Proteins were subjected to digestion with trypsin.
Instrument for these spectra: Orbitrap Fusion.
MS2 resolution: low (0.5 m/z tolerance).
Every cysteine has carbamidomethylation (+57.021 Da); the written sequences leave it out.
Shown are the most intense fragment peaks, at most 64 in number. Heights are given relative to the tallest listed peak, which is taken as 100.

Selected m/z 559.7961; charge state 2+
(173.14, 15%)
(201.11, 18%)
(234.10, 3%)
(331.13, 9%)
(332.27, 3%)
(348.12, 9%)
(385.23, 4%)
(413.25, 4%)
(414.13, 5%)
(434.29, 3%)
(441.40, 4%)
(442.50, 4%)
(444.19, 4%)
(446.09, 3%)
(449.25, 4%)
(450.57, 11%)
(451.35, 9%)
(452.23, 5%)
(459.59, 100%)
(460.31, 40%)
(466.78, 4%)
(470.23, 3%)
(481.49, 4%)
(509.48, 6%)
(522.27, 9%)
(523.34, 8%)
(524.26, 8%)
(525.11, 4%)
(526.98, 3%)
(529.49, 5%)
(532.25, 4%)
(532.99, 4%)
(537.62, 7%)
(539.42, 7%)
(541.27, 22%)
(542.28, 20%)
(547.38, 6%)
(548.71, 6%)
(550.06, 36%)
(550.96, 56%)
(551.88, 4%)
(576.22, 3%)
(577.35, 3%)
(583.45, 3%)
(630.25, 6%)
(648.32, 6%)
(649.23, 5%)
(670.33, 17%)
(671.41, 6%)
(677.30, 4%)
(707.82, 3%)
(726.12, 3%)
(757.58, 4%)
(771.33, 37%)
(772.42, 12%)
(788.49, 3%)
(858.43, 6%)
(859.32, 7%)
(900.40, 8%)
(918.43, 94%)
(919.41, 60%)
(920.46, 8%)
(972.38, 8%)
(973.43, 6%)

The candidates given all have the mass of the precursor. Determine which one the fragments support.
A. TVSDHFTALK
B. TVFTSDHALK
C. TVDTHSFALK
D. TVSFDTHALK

TVFTSDHALK, choice B.

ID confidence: 99%
Assignments:
y8++: 459.59
y8+: 918.43
y8+ isotope: 919.41
p-H2O++: 550.96
y7+: 771.33
b2+: 201.11
y6+: 670.33
a2+: 173.14
y7+ isotope: 772.42
b3+: 348.12
y3+: 331.13
y8-H2O+: 900.40
b9+: 972.38
b8+: 859.32
y6+ isotope: 671.41
b9+ isotope: 973.43
b4+: 449.25